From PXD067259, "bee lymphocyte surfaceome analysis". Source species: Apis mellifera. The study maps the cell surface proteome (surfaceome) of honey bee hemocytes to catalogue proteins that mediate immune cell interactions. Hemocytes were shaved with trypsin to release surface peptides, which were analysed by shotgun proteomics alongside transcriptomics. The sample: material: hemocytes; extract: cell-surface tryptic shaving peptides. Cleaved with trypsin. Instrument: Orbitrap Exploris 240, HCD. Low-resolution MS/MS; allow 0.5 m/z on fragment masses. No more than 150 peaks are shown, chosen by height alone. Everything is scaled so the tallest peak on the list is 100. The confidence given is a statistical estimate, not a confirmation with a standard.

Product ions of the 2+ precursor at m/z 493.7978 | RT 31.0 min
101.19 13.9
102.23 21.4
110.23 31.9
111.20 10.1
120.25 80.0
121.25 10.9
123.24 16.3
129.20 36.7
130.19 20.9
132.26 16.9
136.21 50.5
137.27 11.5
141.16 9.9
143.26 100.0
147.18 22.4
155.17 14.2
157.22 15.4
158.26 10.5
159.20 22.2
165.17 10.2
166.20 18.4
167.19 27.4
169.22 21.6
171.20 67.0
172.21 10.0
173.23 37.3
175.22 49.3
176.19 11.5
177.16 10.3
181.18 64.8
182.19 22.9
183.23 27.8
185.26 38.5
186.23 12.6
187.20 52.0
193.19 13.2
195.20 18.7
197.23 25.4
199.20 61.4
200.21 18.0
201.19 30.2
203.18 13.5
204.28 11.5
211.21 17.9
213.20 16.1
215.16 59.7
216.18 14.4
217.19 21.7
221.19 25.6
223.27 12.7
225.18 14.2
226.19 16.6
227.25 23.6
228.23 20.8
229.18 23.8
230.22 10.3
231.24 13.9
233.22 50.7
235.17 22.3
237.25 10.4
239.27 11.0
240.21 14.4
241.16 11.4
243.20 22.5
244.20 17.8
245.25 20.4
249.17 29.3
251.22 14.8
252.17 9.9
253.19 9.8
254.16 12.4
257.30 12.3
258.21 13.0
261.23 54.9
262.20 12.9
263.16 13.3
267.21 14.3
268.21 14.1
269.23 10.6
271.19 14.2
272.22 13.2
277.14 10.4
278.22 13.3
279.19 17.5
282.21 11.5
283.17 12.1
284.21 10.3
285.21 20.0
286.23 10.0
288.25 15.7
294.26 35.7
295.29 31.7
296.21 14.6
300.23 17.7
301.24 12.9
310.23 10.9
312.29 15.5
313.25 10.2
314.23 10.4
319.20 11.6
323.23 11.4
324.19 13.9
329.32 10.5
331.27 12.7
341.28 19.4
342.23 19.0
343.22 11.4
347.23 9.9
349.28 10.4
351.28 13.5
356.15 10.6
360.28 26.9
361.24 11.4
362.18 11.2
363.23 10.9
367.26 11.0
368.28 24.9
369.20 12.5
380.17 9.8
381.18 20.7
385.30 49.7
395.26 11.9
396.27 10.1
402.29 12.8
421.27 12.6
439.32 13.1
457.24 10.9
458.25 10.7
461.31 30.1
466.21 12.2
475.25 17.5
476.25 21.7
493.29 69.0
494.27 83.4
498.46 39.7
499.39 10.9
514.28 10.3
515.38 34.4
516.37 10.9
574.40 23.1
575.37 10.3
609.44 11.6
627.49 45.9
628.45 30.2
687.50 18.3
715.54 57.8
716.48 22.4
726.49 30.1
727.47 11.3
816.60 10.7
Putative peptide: GLELLTVGGK 0.99
Theoretical neutral mass: 985.5808 Da; Mass error: +0.3 ppm; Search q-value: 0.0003; Protein match: tRNA (cytosine(34)-C(5))-methyltransferase (411579, A0A7M7IFD0); Protein positions: 310-319; Organism: Apis mellifera; Stretches of unproven order: G1-L2
Fragment ions: y1 (147.18) | y3 (261.23) | y4 (360.28) | y5 (461.31) | y6 (574.40) | y7 (687.50) | y8 (816.60) | b2 (171.20) | b3 (300.23) | b6 (627.49) | b7 (726.49) | y1-H2O (129.20) | b3-H2O (282.21) | b4-H2O (395.26) | a2 (143.26) | y6 isotope (575.37) | b7 isotope (727.47)